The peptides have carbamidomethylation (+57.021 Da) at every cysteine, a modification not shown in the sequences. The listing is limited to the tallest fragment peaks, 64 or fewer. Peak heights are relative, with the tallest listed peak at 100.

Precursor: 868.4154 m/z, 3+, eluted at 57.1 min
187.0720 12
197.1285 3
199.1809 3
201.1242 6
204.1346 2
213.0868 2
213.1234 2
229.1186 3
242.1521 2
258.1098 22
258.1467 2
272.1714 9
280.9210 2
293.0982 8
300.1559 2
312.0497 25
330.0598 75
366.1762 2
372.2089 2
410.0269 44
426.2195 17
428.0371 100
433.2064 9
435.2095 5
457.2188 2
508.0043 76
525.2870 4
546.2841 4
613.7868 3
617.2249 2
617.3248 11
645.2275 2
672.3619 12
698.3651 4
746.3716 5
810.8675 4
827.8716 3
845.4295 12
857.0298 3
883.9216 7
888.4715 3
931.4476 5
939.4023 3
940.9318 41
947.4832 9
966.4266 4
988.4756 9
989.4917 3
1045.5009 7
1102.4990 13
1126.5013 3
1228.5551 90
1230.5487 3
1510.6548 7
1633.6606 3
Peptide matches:
1) ARNDQLFAEIDDLNGGQEALEER [0.45]
2) ARNDQLFAEIDDLNGGQEAIEER [0.45]
Leucine and isoleucine cannot be told apart here.
Annotated peaks (first sequence):
ion	m/z
y5-H2O++	300.1559
y3+	433.2064
b4+	457.2188
y4+	546.2841
y5+	617.3248
b6+	698.3651
y6+	746.3716
b7+	845.4295
y8+	931.4476
y9+	988.4756
b9+	1045.5009
y10+	1102.4990

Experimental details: Digestion of the proteins employed trypsin.